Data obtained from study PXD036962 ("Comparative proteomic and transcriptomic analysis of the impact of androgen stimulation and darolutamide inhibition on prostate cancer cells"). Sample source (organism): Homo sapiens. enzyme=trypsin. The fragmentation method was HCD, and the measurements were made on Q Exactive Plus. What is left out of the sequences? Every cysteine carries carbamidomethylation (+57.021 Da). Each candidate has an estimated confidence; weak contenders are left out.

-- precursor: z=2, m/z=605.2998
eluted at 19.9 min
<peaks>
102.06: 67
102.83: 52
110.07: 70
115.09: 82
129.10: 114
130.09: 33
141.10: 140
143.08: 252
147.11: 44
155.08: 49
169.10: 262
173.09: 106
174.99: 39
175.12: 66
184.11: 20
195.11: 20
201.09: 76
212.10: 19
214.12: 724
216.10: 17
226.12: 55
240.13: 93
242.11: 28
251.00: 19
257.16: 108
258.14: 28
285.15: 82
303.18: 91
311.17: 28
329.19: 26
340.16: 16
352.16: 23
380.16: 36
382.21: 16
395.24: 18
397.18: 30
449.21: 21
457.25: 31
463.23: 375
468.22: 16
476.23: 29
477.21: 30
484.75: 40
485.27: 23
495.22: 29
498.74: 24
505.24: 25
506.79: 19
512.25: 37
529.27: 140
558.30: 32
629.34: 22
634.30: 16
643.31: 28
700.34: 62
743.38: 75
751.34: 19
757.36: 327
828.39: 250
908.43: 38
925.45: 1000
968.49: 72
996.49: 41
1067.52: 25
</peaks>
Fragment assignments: 175.12 -> y1+ +R, 303.18 -> y2+ +Q, 529.27 -> y4+ +PE, 643.31 -> y5+ +N, 700.34 -> y6+ +G, 757.36 -> y7+ +G, 828.39 -> y8+ +A, 925.45 -> y9+ +P, 463.23 -> y9++, 996.49 -> y10+ +A, 498.74 -> y10++, 1067.52 -> y11+ +A, 143.08 -> b2+ +AA, 214.12 -> b3+ +A, 285.15 -> b4+ +A, 382.21 -> b5+ +P, 512.25 -> y4-NH3+, 908.43 -> y9-NH3+, 115.09 -> a2+, 257.16 -> a4+, 141.10 -> int(AP-CO), 169.10 -> int(AP), 184.11 -> int(NP-CO), 212.10 -> int(NP), 226.12 -> int(PAG), 240.13 -> int(AAP), 311.17 -> int(AAAP), 397.18 -> int(PAGGN), 102.06 -> immonium E
Call: AAAAPAGGNPEQR (prob. 0.99)
Mods: none; Chemical formula: C49H80N18O18; Calculated monoisotopic mass: 1208.5898 Da; Precursor mass error: -3.9 ppm; Matched intensity: 77%; Bonds covered: 10 of 12; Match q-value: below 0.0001
Further peaks fit a co-eluting peptide: NEPQNATGAPGR (2+), giving 329.19 -> y3+, 457.25 -> y5+, 558.30 -> y6+, 743.38 -> y8+, 968.49 -> y10+